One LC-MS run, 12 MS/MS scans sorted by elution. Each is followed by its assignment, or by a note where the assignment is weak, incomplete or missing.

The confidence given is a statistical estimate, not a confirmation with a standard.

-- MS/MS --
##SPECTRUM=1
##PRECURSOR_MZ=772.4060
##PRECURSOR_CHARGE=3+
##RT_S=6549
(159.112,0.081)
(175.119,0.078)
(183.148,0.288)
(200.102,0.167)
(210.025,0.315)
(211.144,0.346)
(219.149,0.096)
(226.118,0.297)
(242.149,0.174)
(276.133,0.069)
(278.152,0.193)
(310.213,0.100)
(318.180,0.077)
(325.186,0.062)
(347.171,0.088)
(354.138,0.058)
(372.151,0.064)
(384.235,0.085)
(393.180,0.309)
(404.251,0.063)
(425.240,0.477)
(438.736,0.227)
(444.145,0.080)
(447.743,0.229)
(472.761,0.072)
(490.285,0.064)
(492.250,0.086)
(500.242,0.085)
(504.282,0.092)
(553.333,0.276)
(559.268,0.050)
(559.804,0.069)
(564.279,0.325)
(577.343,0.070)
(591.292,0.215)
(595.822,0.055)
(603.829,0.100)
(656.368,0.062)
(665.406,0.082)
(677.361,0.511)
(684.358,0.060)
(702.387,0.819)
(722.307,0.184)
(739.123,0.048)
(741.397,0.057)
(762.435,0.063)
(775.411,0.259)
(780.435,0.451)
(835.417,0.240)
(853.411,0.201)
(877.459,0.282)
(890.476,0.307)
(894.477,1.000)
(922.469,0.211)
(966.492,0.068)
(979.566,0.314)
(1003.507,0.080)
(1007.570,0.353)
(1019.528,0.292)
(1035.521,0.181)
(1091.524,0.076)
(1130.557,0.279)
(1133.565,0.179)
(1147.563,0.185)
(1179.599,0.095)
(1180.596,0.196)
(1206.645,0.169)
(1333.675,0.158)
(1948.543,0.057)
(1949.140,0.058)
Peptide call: VFAM[Oxidation]SSTLISVQ[Deamidated]EKVLC[Carbamidomethyl]SAVK with an M+1 precursor - about even, 60%; VFAM[Oxidation]SSTLISVQEKVLC[Carbamidomethyl]SAVK with an M+2 precursor - less likely, 10%; another sequence or form - less likely, 30%
The extra dalton could be deamidation or an isotope peak.
Peak identities (best match):
y3²⁺ 159.112
y4 404.251
y5 564.279
y6 677.361
b3 318.180
b8 853.411
b9 966.492
b10-H2O 1035.521
a2 219.149

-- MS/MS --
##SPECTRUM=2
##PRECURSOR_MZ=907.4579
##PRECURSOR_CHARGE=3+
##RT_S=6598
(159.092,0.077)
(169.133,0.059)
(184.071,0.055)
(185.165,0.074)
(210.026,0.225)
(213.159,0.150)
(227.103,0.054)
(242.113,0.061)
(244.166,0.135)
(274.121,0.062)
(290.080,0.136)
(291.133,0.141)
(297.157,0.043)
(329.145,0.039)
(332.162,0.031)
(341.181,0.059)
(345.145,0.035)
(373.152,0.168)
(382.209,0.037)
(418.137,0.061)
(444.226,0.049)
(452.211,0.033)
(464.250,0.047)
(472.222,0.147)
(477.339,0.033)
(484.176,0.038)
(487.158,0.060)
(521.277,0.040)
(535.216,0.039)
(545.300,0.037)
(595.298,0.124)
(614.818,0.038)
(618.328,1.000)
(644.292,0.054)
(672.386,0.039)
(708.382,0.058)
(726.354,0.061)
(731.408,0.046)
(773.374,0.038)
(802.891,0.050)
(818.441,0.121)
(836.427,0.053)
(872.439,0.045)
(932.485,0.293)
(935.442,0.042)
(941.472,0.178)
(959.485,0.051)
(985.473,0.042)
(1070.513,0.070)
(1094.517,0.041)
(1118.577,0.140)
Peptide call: VLIAM[Oxidation]QEASLLC[Carbamidomethyl]EQSVNSLPGSMVK - highly likely, 90%
Formula: C115H198N30O39S3; Error: -2.8 ppm; Share of listed intensity explained: 61%
Peak identities:
y4 464.250
y5 521.277
y6 618.328
y7 731.408
y8 818.441
y9 932.485
y11 1118.577
b2 213.159
b8 872.439
b9 959.485
y12-H2O²⁺ 614.818
b9-H2O 941.472
a2 185.165
PGS internal 242.113
LC[Carbamidomethyl] internal 274.121
C[Carbamidomethyl]E internal 290.080
QEA internal 329.145
IAM[Oxidation] internal 332.162
PGSM internal 373.152
C[Carbamidomethyl]EQ internal 418.137
PGSMV internal 472.222

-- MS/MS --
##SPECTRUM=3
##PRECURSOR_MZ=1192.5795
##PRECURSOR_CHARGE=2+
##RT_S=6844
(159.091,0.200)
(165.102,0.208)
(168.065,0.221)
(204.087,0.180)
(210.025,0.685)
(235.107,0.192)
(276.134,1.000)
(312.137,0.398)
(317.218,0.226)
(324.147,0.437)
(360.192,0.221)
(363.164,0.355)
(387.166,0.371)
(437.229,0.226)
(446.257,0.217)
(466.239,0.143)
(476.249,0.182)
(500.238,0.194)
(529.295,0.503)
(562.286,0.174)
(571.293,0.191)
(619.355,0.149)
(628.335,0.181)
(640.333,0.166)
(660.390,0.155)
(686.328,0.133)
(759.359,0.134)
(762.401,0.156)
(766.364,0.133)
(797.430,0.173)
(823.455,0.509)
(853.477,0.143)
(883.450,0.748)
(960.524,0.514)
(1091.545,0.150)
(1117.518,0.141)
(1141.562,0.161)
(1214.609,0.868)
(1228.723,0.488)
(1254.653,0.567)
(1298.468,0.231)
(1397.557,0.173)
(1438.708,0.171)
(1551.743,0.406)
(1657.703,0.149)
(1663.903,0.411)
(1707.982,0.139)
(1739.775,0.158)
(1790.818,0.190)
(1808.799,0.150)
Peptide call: LSFQVAWNMNTMHYTIEGLK with an M+1 precursor - highly likely, 90%
Formula: C108H163N27O30S2; Share of listed intensity explained: 23%; Protein match: Apolipoprotein B-100 (apoba, A0A1S3SQ44)
Peak identities:
y3 317.218
y4 446.257
y6 660.390
y7 823.455
y8 960.524
y9 1091.545
y13 1551.743
b4 476.249
y15-H2O 1790.818
b6-H2O 628.335
SFQ internal 363.164
W immonium 159.091

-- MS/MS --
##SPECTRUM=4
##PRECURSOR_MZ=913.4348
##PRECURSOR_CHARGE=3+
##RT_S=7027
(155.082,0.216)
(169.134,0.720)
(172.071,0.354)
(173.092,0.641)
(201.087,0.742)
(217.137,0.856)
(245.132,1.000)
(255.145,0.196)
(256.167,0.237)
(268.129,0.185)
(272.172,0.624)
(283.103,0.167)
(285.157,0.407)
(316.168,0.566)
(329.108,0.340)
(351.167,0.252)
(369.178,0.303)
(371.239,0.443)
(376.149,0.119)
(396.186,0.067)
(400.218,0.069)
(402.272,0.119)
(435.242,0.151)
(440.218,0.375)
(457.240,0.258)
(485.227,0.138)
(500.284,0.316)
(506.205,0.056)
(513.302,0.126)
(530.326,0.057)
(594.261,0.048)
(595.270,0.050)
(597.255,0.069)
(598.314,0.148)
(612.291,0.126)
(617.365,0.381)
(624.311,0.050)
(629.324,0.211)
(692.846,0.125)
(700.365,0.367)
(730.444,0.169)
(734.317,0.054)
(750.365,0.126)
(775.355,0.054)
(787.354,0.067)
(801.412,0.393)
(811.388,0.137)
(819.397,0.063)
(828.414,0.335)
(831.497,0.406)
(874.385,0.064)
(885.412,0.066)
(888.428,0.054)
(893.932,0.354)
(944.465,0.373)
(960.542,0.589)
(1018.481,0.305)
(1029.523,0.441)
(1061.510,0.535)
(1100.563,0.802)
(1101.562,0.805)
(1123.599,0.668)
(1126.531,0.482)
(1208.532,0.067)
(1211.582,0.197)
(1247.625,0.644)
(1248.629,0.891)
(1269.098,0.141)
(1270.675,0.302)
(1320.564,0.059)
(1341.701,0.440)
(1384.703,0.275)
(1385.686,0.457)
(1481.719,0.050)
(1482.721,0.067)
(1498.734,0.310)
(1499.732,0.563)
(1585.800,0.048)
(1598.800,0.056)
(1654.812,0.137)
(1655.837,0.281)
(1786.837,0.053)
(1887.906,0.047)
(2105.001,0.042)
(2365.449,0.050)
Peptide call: MEVPSKGRWTPDDISSTPSSSGMQR with an M+2 precursor - less likely, 35%; PHRGTHAHSEPVSSEMAGTRENGHR with an M+1 precursor - less likely, 10%; another sequence or form - about even, 55%
The fragments do not clearly separate these candidates.
Peak identities (best match):
y14²⁺ 734.317
b12 1384.703
b12²⁺ 692.846
b13 1499.732
b13²⁺ 750.365
b16 1786.837
b16²⁺ 893.932
b17 1887.906
b17²⁺ 944.465
b13-H2O 1481.719
b16-NH3²⁺ 885.412
b23-H2O²⁺ 1208.532
b13-H2O isotope 1482.721

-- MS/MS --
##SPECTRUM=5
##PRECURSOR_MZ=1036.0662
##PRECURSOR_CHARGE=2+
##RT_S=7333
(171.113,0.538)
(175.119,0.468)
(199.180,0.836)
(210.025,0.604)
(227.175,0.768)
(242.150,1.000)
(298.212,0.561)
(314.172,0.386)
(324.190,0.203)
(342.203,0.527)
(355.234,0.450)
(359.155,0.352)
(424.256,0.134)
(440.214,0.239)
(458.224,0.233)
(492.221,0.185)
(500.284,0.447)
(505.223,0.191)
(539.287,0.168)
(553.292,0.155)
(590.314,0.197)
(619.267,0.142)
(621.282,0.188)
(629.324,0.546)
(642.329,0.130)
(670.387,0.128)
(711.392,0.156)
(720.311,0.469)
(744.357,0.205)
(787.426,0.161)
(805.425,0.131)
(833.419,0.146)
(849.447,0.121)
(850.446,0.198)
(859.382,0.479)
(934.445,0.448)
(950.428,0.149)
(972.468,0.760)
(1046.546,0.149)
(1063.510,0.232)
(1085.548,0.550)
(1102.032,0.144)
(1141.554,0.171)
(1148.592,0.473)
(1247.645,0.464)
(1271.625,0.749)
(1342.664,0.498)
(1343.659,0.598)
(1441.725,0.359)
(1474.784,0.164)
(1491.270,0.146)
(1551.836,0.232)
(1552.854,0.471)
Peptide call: AVALLEGGIVTLTLTNEGN[Deamidated]GK - more likely than not, 80%; another sequence or form - less likely, 20%
Peak identities:
y5 505.223
y6 619.267
y7 720.311
y9 934.445
y12 1247.645
y15 1474.784
b2 171.113
b3 242.150
b4 355.234
y4-NH3 359.155
y17-NH3²⁺ 850.446
ALL internal 298.212
LTNE internal 458.224

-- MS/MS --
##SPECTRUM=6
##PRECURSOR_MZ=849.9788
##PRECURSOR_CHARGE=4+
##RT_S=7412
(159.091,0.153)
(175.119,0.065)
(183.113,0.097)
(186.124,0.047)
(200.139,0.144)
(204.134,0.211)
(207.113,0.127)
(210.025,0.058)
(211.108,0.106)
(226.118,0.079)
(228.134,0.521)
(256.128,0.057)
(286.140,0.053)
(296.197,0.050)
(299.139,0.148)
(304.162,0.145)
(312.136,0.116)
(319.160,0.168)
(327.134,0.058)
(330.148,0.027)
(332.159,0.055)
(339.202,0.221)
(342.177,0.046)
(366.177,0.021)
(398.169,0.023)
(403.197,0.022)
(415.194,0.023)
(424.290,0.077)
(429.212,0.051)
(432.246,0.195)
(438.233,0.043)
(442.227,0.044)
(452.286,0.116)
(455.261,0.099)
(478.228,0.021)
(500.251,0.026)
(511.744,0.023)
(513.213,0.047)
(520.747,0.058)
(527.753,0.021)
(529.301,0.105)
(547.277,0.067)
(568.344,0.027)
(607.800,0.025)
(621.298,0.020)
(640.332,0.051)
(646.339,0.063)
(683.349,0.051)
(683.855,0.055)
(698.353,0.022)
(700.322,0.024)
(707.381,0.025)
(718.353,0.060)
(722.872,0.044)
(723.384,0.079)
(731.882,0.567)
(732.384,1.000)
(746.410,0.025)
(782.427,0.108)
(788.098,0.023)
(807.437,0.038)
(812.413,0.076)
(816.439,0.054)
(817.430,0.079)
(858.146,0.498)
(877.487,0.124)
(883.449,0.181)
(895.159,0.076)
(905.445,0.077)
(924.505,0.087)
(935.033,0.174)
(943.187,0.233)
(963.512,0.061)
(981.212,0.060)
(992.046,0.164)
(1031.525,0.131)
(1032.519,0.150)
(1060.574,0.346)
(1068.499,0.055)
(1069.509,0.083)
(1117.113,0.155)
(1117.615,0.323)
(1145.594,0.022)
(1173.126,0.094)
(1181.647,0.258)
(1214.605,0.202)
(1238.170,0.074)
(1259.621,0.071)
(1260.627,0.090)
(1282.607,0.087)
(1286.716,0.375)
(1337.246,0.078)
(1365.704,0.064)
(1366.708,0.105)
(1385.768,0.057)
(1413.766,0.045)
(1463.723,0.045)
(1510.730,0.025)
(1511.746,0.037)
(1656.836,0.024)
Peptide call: INLNLGPTPIQIHDLTYMFLSRGQLVKVGR with an M+3 precursor - about even, 40%; INLNLGPTPIQ[Deamidated]IHDLTYMFLSRGQLVKVGR with an M+2 precursor - less likely, 20%; another sequence or form - about even, 40%
The extra dalton could be deamidation or an isotope peak.
Peak identities (best match):
y1 175.119
y17²⁺ 992.046
y18²⁺ 1060.574
y18³⁺ 707.381
y19²⁺ 1117.113
y25²⁺ 1413.766
b2 228.134
b4 455.261
b5 568.344
b2-NH3 211.108
b4-NH3 438.233
a2 200.139
y19²⁺ isotope 1117.615

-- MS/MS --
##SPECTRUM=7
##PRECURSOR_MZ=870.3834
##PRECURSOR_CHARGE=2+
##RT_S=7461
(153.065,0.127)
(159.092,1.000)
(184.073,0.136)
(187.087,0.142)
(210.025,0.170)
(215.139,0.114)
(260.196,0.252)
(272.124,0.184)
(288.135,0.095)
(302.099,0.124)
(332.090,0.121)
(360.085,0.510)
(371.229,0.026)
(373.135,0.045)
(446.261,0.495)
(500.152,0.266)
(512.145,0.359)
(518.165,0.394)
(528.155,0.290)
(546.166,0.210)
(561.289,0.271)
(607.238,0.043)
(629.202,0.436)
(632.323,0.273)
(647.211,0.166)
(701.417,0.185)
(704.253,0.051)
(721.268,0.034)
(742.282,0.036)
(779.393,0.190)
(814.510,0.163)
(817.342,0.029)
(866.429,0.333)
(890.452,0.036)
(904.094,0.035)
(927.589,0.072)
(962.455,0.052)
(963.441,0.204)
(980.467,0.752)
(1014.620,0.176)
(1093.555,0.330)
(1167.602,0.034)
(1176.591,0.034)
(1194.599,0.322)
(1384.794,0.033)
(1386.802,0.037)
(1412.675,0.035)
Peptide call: C[Pyro-carbamidomethyl]DTWTINSFADGEIK - more likely than not, 70%; another sequence or form - less likely, 30%
Peak identities:
y2 260.196
y4 446.261
y5 561.289
y6 632.323
y7 779.393
y8 866.429
y9 980.467
y10 1093.555
y11 1194.599
b3 360.085
b4 546.166
b5 647.211
y3-H2O 371.229
y9-H2O 962.455
y9-NH3 963.441
y11-H2O 1176.591
b4-H2O 528.155
b5-H2O 629.202
b6-H2O 742.282
a3 332.090
TI internal 215.139
TW internal 288.135
DGE internal 302.099
ADGE internal 373.135
W immonium 159.092

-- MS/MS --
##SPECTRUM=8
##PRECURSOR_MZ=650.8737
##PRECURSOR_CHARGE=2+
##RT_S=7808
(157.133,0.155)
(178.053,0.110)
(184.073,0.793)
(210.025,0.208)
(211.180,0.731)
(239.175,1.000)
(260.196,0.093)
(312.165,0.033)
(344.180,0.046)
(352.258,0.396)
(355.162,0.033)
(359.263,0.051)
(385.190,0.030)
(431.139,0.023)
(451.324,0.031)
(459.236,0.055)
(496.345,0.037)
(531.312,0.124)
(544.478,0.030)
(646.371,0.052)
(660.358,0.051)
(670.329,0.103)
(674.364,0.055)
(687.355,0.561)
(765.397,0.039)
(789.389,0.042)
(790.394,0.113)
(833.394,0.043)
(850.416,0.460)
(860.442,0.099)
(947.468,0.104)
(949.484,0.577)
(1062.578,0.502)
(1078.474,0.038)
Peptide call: [Delta:H(2)C(2)]-VLIVYPWTQR - less likely, 35%; another sequence or form - more likely than not, 65%
Peak identities:
y5 687.355
y5²⁺ 344.180
y6 850.416
y7 949.484
y8 1062.578
b2 239.175
b3 352.258
b4 451.324
y5-NH3 670.329
y6-NH3 833.394
a2 211.180

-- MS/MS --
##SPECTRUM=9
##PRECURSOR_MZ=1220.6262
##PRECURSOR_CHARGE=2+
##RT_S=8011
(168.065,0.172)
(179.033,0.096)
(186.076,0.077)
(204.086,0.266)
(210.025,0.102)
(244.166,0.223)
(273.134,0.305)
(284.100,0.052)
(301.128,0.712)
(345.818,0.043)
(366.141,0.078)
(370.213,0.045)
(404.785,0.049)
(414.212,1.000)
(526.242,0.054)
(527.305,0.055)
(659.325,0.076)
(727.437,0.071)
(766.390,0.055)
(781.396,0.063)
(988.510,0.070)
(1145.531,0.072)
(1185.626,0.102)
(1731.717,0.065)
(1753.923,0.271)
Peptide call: NWLLC[Carbamidomethyl]PTGEALTEEVELQLPK - highly likely, 90%
Formula: C109H174N26O35S; Error: +0.9 ppm; Share of listed intensity explained: 67%
Peak identities:
y2 244.166
y6 727.437
y10 1185.626
y16 1753.923
b2 301.128
b3 414.212
b4 527.305
b2-NH3 284.100
a2 273.134

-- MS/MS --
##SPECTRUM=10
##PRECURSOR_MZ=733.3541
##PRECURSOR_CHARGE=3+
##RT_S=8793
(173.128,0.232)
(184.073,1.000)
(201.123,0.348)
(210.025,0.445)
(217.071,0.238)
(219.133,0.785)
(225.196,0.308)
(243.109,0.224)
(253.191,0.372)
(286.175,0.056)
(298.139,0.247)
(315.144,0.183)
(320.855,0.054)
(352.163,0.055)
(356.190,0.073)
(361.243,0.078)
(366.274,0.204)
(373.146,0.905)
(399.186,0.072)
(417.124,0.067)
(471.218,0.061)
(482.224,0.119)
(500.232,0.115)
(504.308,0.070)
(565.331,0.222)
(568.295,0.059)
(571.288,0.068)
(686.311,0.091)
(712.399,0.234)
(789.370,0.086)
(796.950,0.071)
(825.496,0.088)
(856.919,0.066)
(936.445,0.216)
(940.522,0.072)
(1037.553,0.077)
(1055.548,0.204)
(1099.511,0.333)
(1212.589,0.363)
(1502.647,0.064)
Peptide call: NQIDEC[Carbamidomethyl]VGNLDDLFGFLTK - highly likely, 90%
Formula: C96H148N24O33S; Error: +2.0 ppm; Share of listed intensity explained: 15%; Protein match: Alpha-globin (Q91990)
Peak identities:
y3 361.243
y5 565.331
y6 712.399
y7 825.496
y8 940.522
y9 1055.548
b2 243.109
b3 356.190
b4 471.218

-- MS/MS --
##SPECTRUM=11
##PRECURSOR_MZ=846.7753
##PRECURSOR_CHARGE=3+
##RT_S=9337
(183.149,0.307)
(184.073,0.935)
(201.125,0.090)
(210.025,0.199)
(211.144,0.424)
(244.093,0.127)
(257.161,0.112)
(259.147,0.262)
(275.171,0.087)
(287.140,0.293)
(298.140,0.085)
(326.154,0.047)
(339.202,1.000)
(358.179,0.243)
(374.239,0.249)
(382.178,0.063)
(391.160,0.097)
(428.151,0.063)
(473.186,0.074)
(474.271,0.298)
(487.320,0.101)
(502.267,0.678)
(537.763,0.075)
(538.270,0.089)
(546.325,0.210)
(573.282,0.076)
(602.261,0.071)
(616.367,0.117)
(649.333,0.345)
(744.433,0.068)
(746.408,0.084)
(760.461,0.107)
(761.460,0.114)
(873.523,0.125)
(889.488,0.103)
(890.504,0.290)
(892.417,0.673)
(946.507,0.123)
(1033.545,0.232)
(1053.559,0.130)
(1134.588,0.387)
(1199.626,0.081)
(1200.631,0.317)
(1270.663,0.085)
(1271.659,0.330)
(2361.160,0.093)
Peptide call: [Delta:H(2)C(2)]-LAQYFQDLSAQLTSTTQELVQK - highly likely, 90%
Error: +1.1 ppm; Share of listed intensity explained: 54%
Peak identities:
y2 275.171
y3 374.239
y4 487.320
y5 616.367
y6 744.433
y8 946.507
y9 1033.545
y10 1134.588
b2 211.144
b3 339.202
b4 502.267
b5 649.333
b7 892.417
y2-H2O 257.161
a2 183.149
a4 474.271
LS internal 201.125
QD internal 244.093
FQD internal 391.160

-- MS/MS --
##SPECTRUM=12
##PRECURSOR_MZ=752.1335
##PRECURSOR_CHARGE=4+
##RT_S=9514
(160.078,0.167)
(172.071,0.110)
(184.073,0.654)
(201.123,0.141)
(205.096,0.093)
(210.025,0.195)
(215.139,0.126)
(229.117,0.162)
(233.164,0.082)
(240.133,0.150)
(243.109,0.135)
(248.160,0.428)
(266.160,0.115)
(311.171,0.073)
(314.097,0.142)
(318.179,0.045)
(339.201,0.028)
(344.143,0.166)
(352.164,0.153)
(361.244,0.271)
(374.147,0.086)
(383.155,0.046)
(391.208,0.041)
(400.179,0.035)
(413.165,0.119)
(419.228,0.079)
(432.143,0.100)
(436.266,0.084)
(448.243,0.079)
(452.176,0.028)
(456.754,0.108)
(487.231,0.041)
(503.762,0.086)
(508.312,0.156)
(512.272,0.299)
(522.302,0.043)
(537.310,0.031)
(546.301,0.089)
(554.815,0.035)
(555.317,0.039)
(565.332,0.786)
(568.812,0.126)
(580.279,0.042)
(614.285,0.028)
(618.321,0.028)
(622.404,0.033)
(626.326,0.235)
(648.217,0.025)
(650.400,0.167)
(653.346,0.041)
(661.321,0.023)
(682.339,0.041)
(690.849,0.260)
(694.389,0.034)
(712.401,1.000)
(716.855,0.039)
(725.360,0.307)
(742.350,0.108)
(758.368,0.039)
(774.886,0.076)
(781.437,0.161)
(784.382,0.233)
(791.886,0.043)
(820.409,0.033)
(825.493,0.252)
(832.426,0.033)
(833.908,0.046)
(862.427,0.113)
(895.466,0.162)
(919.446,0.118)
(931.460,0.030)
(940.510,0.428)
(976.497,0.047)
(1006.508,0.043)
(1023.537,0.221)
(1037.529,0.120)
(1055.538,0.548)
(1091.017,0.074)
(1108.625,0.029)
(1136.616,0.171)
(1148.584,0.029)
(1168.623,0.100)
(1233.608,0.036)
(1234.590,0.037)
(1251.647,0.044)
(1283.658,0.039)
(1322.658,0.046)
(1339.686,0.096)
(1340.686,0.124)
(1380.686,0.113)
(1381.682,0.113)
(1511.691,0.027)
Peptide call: KHGITIMNQIDDC[Carbamidomethyl]VGH[Oxidation]LDDLFGFLTK with an M+2 precursor - highly likely, 90%
Formula: C132H207N35O41S2; Share of listed intensity explained: 58%; Protein match: Hemoglobin subunit alpha-4 (HBA4, C0H789)
Peak identities:
y2 248.160
y3 361.244
y4 508.312
y5 565.332
y6 712.401
y8 940.510
y9 1055.538
y10 1168.623
b2 266.160
b4 436.266
b5 537.310
b6 650.400
b7 781.437
b8²⁺ 448.243
b9 1023.537
b9²⁺ 512.272
b10 1136.616
b10²⁺ 568.812
b11 1251.647
b11²⁺ 626.326
b24³⁺ 919.446
y6-H2O 694.389
y9-H2O 1037.529
b9-NH3 1006.508
b9-NH3²⁺ 503.762
a6 622.404
a10 1108.625
ID-CO internal 201.123
FG internal 205.096
IT internal 215.139
ID internal 229.117
NQ internal 243.109
LFG internal 318.179
IDD internal 344.143
FGF internal 352.164
MNQ internal 374.147
GFLT internal 419.228
IMNQ internal 487.231

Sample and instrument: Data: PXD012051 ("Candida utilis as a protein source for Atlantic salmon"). Sample from Salmo salar. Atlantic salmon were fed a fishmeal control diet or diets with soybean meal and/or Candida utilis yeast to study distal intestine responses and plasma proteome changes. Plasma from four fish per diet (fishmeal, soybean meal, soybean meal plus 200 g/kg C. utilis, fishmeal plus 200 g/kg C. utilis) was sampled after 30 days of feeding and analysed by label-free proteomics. Recorded for this sample: material: blood plasma. Digestion protease: trypsin. Instrument for these spectra: Q Exactive.